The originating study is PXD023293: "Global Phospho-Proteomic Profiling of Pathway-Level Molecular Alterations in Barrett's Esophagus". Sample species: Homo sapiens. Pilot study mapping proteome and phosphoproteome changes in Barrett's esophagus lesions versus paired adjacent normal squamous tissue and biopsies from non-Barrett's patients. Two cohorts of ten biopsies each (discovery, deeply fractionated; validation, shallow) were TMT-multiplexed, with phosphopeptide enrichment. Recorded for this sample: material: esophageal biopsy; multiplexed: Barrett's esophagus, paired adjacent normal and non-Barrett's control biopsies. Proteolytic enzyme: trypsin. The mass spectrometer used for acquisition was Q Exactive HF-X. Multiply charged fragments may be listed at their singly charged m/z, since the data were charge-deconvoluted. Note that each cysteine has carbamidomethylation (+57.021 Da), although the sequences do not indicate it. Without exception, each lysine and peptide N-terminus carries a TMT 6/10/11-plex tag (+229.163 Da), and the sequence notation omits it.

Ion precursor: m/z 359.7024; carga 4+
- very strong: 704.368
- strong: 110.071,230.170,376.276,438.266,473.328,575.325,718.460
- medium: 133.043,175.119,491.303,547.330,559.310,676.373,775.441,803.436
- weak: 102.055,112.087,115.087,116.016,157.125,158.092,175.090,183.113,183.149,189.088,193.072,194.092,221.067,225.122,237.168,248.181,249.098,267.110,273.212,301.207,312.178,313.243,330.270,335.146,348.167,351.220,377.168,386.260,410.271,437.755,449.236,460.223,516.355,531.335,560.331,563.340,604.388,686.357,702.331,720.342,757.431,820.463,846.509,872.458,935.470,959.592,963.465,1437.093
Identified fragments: 102.055 is E immonium, 110.071 is H immonium, 133.043 is C(cam) immonium, 230.170 is whole tag, 237.168 is y2 2+, 249.098 is internal-HE-H2O, 267.110 is internal-HE, 273.212 is a1, 301.207 is b1, 376.276 is y1, 410.271 is a2, 438.266 is b2, 473.328 is y2, 547.330 is a3, 575.325 is b3, 676.373 is a4, 686.357 is b4-H2O, 704.368 is b4, 775.441 is a5, 803.436 is b5, 935.470 is a6, 963.465 is b6
Plausible peptides:
- AHHEVCPK (confidence 99%)
Monoisotopic mass: 1434.7807 Da; Error: -0.2 ppm; Intensity explained: 67%; Bonds covered: 7 of 7; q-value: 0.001; Observed mass: 1434.780 Da